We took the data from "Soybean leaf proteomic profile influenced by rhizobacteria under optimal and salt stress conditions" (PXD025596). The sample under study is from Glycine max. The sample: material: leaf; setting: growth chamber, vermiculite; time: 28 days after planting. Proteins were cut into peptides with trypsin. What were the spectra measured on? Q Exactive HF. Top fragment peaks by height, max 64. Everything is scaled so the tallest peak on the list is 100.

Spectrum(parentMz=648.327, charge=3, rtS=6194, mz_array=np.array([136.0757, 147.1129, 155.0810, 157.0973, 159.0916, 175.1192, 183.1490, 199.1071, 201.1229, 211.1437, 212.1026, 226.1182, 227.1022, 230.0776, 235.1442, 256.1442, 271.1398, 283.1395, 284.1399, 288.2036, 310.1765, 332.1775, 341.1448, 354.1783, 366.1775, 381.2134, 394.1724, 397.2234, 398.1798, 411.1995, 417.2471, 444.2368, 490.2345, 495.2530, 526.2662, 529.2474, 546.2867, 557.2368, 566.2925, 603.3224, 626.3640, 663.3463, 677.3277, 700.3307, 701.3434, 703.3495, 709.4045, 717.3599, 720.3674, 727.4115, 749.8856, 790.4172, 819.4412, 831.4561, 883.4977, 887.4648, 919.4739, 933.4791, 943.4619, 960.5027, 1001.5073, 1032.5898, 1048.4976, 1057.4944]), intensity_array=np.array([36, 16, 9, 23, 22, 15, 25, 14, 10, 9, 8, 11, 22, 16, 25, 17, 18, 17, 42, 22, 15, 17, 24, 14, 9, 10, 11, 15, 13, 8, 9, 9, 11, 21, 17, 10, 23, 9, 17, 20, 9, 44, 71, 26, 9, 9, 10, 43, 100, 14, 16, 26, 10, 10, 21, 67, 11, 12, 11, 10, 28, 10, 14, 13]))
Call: GVNPWIEVDGGVGPANAYK (99%)
Modifications: none; Elemental formula: C88H131N23O27; Calculated monoisotopic mass: 1941.9585 Da; Bond coverage: 12 of 18
Matched peaks: 136.0757 [Imm-Y] | 147.1129 [y1] | 157.0973 [b2] | 159.0916 [Imm-W] | 226.1182 [GPA internal] | 230.0776 [DGG internal] | 271.1398 [b3] | 283.1395 [PAN internal] | 310.1765 [y2] | 332.1775 [y6²⁺] | 354.1783 [PANA internal] | 381.2134 [y3] | 397.2234 [PWI internal] | 398.1798 [NPW internal] | 495.2530 [y4] | 526.2662 [PWIE internal] | 566.2925 [y5] | 663.3463 [y6] | 720.3674 [y7] | 819.4412 [y8] | 933.4791 [y10] | 1048.4976 [y11]